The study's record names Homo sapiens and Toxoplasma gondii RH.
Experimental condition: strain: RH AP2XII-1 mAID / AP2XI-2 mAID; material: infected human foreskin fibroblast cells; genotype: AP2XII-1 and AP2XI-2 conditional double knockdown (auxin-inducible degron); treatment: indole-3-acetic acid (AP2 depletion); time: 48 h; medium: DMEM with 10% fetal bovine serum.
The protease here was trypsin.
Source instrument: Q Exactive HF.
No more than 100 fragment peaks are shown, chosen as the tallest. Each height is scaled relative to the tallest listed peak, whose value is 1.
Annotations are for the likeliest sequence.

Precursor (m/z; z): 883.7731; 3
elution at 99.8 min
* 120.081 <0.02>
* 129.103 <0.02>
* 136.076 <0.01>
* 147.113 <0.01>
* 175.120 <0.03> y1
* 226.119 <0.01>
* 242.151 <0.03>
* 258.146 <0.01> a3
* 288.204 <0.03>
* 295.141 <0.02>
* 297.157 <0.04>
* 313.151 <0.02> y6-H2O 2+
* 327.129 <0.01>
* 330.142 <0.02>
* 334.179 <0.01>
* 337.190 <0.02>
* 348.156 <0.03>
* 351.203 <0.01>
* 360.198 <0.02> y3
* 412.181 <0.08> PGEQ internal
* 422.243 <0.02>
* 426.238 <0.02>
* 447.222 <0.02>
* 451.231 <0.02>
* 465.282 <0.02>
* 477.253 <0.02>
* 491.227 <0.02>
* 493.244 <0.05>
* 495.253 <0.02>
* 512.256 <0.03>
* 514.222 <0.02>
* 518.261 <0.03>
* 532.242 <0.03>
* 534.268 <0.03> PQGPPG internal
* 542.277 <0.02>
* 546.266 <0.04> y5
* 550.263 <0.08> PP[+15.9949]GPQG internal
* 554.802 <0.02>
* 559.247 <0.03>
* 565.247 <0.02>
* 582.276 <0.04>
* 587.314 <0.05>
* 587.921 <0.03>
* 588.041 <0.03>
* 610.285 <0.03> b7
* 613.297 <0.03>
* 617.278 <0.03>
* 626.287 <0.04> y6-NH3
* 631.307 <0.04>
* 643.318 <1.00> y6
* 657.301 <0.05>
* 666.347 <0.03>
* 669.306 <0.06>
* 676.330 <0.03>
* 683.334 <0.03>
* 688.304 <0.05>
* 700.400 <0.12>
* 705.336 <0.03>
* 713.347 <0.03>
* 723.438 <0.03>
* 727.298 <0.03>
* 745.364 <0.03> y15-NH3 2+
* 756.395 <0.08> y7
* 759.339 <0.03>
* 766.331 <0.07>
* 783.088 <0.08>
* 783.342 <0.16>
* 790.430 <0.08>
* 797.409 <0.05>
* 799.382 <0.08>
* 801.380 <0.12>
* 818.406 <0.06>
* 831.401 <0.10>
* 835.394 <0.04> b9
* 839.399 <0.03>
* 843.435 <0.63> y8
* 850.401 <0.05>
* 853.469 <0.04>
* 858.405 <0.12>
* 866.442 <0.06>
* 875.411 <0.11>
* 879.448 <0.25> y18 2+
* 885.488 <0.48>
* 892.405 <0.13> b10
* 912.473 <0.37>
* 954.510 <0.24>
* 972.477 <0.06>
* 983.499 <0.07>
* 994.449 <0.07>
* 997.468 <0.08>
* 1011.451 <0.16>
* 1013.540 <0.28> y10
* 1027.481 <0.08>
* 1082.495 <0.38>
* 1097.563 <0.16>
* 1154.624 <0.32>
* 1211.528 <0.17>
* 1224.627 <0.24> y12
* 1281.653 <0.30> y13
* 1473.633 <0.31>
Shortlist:
  GDIGPP[+15.9949]GPQGPPGPQGPNGLSIPGEQGR (speculative)
  GDIGP[+15.9949]PGPQGPPGPQGPNGLSIPGEQGR (speculative)